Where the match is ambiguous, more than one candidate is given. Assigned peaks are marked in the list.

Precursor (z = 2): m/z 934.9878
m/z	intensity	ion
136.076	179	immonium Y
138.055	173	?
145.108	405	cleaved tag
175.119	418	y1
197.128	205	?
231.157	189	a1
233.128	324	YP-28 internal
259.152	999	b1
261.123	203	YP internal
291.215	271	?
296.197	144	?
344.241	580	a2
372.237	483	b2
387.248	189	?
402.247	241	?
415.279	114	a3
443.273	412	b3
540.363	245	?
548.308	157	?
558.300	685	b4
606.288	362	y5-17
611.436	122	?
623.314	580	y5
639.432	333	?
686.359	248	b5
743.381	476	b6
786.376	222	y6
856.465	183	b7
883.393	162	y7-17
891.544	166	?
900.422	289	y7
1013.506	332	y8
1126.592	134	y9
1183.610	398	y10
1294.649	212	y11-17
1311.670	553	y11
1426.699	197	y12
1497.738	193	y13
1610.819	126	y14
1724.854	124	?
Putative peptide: [iTRAQ4plex]-NLADQGIINYPYSTR [very high]
Calculated mass: 1867.9550 Da | Bonds covered: 11 of 14 | Order taken from the database: P11-T14

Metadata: The sample is from Mus musculus. Sample conditions: material: sperm; itraq mix: Cmtm4 knockout and wild type. Proteins were digested with trypsin. The measurements were made on Q Exactive.